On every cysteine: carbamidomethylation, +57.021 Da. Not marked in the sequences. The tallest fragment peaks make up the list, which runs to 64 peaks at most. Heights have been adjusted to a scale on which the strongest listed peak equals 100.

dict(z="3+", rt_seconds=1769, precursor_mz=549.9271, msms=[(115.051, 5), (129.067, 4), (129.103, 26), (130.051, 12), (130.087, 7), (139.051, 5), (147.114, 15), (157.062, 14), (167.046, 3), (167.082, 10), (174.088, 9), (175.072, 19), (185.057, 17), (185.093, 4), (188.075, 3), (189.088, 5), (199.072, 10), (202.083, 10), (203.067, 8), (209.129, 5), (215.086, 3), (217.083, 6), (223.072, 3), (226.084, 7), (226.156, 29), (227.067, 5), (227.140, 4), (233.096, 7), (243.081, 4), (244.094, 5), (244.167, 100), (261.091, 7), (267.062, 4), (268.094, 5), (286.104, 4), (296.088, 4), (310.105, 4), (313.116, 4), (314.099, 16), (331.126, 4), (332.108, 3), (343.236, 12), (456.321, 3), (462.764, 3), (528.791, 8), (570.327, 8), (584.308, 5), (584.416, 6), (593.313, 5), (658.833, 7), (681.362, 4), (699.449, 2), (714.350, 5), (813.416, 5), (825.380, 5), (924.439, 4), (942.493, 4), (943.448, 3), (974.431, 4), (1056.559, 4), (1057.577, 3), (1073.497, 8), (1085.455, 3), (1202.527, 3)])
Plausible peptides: {"NSEMENENDKIVPK isolated at M+1": "tentative", "N[+0.9840]SEMENENDKIVPK": "tentative"}
Deamidation and a 13C precursor both add about 1 Da.
Source protein: DCC-interacting protein 13-beta (APPL2, Q8NEU8) | Position in protein: 419-432 | Measured neutral mass: 1646.759 Da (M+1 peak)
Annotation under the best match:
- y1-H2O, 129.10
- y1-NH3, 130.09
- y1, 147.11
- a2, 174.09
- b2-NH3, 185.06
- internal SE-CO, 189.09
- internal SE-H2O, 199.07
- b2, 202.08
- internal SE, 217.08
- internal EN-H2O, 226.08
- y2-H2O, 226.16
- y2-NH3, 227.14
- internal EM-CO, 233.10
- internal EM-H2O, 243.08
- internal EN, 244.09
- y2, 244.17
- internal EM, 261.09
- b3-H2O, 313.12
- b3-NH3, 314.10
- b3, 331.13
- y3, 343.24
- y4, 456.32
- y8-H2O++, 462.76
- y9++, 528.79
- y10-H2O++, 584.31
- y5, 584.42
- y10++, 593.31
- y11++, 658.83
- y6, 699.45
- y12-H2O++, 714.35

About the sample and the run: The analysed material came from Homo sapiens. Proteins were digested with trypsin. Fragmented by HCD.